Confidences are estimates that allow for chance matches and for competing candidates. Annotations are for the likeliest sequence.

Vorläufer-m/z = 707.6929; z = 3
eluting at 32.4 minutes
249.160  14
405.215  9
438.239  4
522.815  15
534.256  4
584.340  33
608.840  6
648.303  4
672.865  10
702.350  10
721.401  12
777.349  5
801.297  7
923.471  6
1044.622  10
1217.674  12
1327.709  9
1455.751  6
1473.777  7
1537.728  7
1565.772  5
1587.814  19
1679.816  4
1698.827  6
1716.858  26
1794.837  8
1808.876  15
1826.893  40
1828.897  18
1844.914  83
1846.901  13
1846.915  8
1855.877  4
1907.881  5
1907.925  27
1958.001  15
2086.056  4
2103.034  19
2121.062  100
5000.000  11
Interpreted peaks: 584.340: y5, 721.401: y6 +H, 1044.622: y9 +PLI, 522.815: y9²⁺, 608.840: y11²⁺ +GD, 672.865: y12²⁺ +Q, 1473.777: y13 +E, 1587.814: y14 +N, 1716.858: y15 +E, 1844.914: y16 +Q, 1958.001: y17 +I, 405.215: b3 +YIQ, 534.256: b4 +E, 648.303: b5 +N, 777.349: b6 +E, 1537.728: b13, 1327.709: y12-NH3, 1455.751: y13-H2O, 1826.893: y16-H2O, 249.160: a2, 2121.062: parent, 438.239: int(PPDK)
Best match: YIQENEQGDPLIHPPDKK, 50%; or YIQENEQGDPLLHPPDKK, 50%
Precursor neutral mass: 2120.057 Da

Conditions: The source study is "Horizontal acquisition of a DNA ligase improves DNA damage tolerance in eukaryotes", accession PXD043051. Sample from Adineta vaga. Proteins were proteolysed with trypsin. For these measurements the instrument was timsTOF Pro.